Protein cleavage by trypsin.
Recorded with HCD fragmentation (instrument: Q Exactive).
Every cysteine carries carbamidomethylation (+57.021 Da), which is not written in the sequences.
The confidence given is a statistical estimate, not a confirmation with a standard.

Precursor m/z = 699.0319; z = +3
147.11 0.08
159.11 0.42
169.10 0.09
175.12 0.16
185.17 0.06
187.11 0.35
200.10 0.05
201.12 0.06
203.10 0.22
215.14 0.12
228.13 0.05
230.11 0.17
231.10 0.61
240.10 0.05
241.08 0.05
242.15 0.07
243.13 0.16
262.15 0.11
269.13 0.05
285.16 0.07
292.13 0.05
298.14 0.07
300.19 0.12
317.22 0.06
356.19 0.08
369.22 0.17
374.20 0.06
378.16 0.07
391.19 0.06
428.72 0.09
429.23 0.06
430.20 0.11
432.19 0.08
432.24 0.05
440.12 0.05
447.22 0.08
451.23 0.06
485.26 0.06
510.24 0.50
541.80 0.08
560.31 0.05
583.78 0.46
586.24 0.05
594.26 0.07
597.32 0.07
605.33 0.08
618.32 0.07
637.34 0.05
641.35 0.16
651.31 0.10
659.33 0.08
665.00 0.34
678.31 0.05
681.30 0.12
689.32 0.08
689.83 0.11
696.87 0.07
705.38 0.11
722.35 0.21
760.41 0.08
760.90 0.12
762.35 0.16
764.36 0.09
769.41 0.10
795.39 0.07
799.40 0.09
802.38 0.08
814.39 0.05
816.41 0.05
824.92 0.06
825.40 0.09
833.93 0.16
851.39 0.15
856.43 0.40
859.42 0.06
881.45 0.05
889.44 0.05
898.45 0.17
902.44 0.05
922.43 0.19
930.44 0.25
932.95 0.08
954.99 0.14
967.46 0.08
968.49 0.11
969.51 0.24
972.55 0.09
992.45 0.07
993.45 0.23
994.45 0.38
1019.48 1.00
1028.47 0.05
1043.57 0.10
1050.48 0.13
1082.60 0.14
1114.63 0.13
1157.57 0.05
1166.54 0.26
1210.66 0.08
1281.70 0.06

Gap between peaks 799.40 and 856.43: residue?
Taking the difference yields 57.03, in agreement with glycine (G), residue mass 57.02.

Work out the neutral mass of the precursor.
2094.074 Da, which is the difference m/z − 1.00728 multiplied by 3.

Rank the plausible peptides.
SVLEEQQAQLIGGHTLESR, probability 0.99

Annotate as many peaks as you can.
159.11 [a2], 169.10 [b2-H2O], 175.12 [y1], 187.11 [b2], 228.13 [int(IGG)], 262.15 [y2], 300.19 [b3], 391.19 [y3], 428.72 [y8++], 429.23 [b4], 485.26 [y9++], 541.80 [y10++], 597.32 [y11-NH3++], 605.33 [y5], 641.35 [y12++], 696.87 [y13-NH3++], 705.38 [y13++], 760.90 [y14-NH3++], 769.41 [y14++], 799.40 [y7], 814.39 [b7], 824.92 [y15-H2O++], 833.93 [y15++], 856.43 [y8], 889.44 [y16-H2O++], 898.45 [y16++], 954.99 [y17++], 969.51 [y9], 1082.60 [y10], 1210.66 [y11], 1281.70 [y12]
Likely also present: TQFPAEAAEFER (2+, m/z 698.33): 230.11 [b2], 451.23 [y3], 651.31 [y5], 722.35 [y6], 851.39 [y7], 922.43 [y8], 1019.48 [y9], 1166.54 [y10]